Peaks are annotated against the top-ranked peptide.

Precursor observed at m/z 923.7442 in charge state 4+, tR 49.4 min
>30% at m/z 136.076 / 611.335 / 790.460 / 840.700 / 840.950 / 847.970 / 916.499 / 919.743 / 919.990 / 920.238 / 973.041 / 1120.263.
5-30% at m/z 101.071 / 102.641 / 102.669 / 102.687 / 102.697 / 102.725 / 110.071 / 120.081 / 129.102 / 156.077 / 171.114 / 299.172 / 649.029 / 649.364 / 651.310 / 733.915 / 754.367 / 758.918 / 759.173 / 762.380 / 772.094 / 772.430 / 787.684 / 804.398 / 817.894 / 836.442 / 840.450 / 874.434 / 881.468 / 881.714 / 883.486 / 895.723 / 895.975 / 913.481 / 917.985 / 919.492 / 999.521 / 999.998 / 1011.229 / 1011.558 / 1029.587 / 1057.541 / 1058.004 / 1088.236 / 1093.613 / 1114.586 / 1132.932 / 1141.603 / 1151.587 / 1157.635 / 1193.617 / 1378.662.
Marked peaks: {"733.915": "y(13) 2+", "790.460": "y(14) 2+", "847.970": "y(15) 2+", "916.499": "y(16) 2+", "611.335": "y(16) 3+", "973.041": "y(17) 2+", "649.029": "y(17) 3+", "1029.587": "y(18) 2+", "1093.613": "y(19) 2+", "1157.635": "y(21) 2+", "772.094": "y(21) 3+", "1011.229": "y(27) 3+", "1120.263": "y(30) 3+", "840.450": "y(30) 4+", "1193.617": "y(32) 3+", "171.114": "b(2)", "1378.662": "b(12)", "817.894": "b(15) 2+", "874.434": "b(16) 2+", "999.521": "b(18) 2+", "919.492": "precursor-NH3 4+", "299.172": "internal-GIGA", "101.071": "imm(Q)", "110.071": "imm(H)", "136.076": "imm(Y)", "649.364": "y(17) 3+ isotope", "772.430": "y(21) 3+ isotope", "840.700": "y(30) 4+ isotope", "840.950": "y(30) 4+ 2nd isotope", "919.743": "precursor-NH3 4+ isotope", "919.990": "precursor-NH3 4+ 2nd isotope", "920.238": "precursor-NH3 4+ 3rd isotope", "1011.558": "y(27) 3+ isotope"}
First choice: LGYPDDLRDYGIGAQILHDLGANQLRLLTNNPR [strong, 90%]
Elemental formula: C162H259N49O50; Theoretical neutral mass: 3690.9230 Da; Precursor error: +6.7 ppm; Matched intensity: 71%; Backbone bonds with an ion: 12 of 32; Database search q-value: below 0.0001; Residues whose order the peaks leave open: P4-D6, L7-I12, G13-A14, G21-R33

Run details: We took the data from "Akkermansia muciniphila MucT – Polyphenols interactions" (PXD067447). The sample was obtained from Akkermansia muciniphila ATCC BAA-835. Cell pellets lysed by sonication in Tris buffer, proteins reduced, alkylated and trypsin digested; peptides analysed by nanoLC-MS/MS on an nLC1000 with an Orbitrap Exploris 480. Sample details: strain: MucT (ATCC BAA-835); material: cells; medium: basal medium; treatment: vehicle control; time: 21 h. Proteins were cut into peptides with trypsin. Instrument: Orbitrap Exploris 480, HCD.